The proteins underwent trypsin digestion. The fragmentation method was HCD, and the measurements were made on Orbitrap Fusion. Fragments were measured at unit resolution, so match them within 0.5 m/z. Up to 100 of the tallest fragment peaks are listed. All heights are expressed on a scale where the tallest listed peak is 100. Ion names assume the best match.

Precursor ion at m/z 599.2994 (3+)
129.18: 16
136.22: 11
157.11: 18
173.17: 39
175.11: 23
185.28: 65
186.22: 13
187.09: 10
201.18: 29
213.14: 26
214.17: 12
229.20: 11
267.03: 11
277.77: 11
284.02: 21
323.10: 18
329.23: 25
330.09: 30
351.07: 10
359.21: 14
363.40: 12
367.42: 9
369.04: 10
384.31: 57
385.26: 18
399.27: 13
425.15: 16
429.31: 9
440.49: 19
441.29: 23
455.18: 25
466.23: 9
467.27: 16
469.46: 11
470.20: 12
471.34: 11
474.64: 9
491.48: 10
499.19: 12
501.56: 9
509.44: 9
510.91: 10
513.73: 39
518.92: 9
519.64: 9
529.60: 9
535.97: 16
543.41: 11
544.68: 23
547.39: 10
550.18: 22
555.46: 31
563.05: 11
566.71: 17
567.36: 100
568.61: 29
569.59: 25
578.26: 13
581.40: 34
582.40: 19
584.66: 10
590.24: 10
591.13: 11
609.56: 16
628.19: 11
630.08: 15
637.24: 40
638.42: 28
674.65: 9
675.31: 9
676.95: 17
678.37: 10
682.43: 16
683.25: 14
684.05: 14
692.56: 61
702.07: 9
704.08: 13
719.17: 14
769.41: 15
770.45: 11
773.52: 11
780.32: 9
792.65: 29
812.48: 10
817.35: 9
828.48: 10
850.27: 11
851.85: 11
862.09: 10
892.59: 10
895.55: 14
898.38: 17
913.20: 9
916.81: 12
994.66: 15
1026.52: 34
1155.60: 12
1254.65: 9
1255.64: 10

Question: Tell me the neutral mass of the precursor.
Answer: By the relation M = (m/z − 1.00728) × 3, M is 1794.876 Da.

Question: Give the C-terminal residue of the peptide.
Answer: R, arginine.

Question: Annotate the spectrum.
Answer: 175.11 is y1 | 470.20 is y4 | 567.36 is y5 | 682.43 is y6 | 769.41 is y7 | 1026.52 is y10 | 513.73 is y10 2+ | 1155.60 is y11 | 578.26 is y11 2+ | 1254.65 is y12 | 692.56 is y13 2+ | 792.65 is y15 2+ | 213.14 is b2 | 185.28 is a2 | 898.38 is y8 or b9

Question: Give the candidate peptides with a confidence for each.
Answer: {"LVTVEVEGAESDPSAHR": "99%"}

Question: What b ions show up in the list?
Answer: b2.

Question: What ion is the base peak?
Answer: It is y5 at m/z 567.36: the last 5 residues (PSAHR), charge 1+.

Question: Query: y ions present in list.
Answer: y1, y4, y5, y6, y7, y10, y11, y12, y13 and y15.

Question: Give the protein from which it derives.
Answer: Arginine biosynthesis bifunctional protein ArgJ (argJ, A0AAX3WFL6), residues 291 to 307.